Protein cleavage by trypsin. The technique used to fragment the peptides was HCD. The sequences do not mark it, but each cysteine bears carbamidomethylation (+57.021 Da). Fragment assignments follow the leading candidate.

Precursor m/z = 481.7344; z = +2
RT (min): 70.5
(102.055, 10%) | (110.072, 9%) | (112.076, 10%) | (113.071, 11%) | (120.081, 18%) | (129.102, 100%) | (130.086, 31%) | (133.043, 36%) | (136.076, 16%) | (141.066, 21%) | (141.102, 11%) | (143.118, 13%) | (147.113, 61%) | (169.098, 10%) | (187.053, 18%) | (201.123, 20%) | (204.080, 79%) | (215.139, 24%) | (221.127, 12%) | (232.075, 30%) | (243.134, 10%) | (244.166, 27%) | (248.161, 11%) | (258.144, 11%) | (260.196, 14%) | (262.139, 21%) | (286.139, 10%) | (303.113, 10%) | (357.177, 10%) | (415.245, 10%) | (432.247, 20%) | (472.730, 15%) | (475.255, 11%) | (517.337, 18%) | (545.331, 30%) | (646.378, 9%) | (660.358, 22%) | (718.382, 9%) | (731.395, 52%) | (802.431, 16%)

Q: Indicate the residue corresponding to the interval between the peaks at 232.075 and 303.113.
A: The residue matching the gap of 71.038 is alanine (A), residue mass 71.037.

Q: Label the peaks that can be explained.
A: y1-H2O+ at 129.102, y1-NH3+ at 130.086, a1+ at 133.043, y1+ at 147.113, a2+ at 204.080, b2+ at 232.075, y2+ at 262.139, internal DLG at 286.139, b3+ at 303.113, internal ADLG at 357.177, y4+ at 432.247, precursor-H2O++ at 472.730, y5+ at 545.331, y6+ at 660.358, y7+ at 731.395, y8+ at 802.431

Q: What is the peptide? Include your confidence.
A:
1. CAADLGLN(+0.98)K [0.99]

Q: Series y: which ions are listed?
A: y1, y2, y4, y5, y6, y7 and y8.

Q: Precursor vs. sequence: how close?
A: The error is +0.4 ppm, given a calculated m/z of 481.7342.